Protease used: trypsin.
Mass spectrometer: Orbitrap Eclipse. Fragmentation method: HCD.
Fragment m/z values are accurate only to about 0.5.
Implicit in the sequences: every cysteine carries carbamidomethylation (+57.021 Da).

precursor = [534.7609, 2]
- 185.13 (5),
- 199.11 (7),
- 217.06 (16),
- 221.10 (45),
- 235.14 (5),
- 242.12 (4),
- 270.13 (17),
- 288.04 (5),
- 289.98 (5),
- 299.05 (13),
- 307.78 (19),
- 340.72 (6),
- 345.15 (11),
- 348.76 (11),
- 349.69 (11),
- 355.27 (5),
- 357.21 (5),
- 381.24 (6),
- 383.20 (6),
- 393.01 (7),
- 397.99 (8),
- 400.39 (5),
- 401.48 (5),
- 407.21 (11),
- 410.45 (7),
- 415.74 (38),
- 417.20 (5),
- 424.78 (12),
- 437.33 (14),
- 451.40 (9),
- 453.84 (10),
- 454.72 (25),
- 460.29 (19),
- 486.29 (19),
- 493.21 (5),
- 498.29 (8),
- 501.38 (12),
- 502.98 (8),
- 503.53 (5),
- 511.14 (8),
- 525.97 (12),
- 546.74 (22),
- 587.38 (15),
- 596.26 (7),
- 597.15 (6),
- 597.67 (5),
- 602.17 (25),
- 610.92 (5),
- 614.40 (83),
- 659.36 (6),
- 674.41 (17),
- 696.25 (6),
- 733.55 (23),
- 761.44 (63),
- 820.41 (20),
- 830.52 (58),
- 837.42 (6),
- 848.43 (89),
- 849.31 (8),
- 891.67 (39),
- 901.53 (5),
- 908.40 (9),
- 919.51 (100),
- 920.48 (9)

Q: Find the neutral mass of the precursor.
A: The value is 1067.507 Da, the product of (m/z − 1.00728) and 2.

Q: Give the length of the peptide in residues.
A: The peptide is 9 residues long.

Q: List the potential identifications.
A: RISEQFSAM
Probability: 99%
Other candidates: none

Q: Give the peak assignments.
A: 221.10 y2 +AM; 270.13 b2 +RI; 357.21 b3 +S; 486.29 b4 +E; 614.40 b5 +Q; 307.78 b5(2+); 761.44 b6 +F; 848.43 b7 +S; 424.78 b7(2+); 919.51 b8 +A; 460.29 b8(2+); 596.26 b5-H2O; 830.52 b7-H2O; 901.53 b8-H2O; 242.12 a2; 820.41 a7; 525.97 precursor-H2O(2+); 849.31 b7+i; 920.48 b8+i

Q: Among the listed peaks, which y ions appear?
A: y2.

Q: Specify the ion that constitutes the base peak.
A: At m/z 919.51: b8, corresponding to the first 8 residues (RISEQFSA), charge 1+.

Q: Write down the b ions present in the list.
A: b2, b3, b4, b5, b6, b7 and b8.